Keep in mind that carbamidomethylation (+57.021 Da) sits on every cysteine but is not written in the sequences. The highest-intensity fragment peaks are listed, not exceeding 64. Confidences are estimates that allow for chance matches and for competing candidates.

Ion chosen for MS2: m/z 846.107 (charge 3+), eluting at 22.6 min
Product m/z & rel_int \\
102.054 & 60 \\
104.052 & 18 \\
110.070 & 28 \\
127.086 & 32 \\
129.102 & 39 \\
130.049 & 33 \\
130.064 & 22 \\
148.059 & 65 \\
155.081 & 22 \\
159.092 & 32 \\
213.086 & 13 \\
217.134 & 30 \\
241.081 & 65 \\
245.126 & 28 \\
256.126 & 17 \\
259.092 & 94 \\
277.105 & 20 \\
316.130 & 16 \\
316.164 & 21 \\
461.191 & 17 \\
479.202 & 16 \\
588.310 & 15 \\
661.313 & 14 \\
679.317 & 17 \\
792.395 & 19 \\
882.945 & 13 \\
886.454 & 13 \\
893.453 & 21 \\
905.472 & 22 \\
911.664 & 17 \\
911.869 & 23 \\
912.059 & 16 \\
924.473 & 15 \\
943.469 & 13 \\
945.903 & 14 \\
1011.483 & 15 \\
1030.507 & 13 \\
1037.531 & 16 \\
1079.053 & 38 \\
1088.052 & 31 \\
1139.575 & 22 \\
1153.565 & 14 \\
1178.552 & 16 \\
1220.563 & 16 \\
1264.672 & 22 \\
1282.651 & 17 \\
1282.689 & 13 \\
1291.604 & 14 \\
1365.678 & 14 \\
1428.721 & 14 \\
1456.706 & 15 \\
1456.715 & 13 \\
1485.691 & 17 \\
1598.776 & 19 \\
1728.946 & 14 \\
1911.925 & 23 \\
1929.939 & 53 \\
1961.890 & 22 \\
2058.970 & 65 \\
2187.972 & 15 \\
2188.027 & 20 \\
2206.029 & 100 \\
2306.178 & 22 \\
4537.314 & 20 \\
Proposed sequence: SPMYSIITPNILRLESEETMVL
Confidence: 0.90
Modifications: none
Calculated monoisotopic mass: 2535.2964 Da
Matched intensity: 17%
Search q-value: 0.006
Neutral mass: 2535.299 Da
Residues whose order the peaks leave open: S1-M3, S5-I6, P9-E15, S16-E18, V21-L22
Labelled peaks: {"imm. M": 104.052, "b3": 316.130, "b4-H2O": 461.191, "b4": 479.202, "b6-H2O": 661.313, "b6": 679.317, "b7": 792.395, "b8": 893.453, "b18++": 1037.531, "b19-H2O++": 1079.053, "b19++": 1088.052, "b20++": 1153.565, "b15": 1728.946, "b20": 2306.178}

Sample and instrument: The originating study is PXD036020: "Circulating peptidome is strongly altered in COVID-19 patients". This sample is of Homo sapiens origin. Sample conditions: material: citrate plasma; extract: peptides (anion exchange enrichment, C18 SPE); clinical group: SARS-CoV-2 negative control. These are peptides measured without any protease digest. What were the spectra measured on? Q Exactive Plus.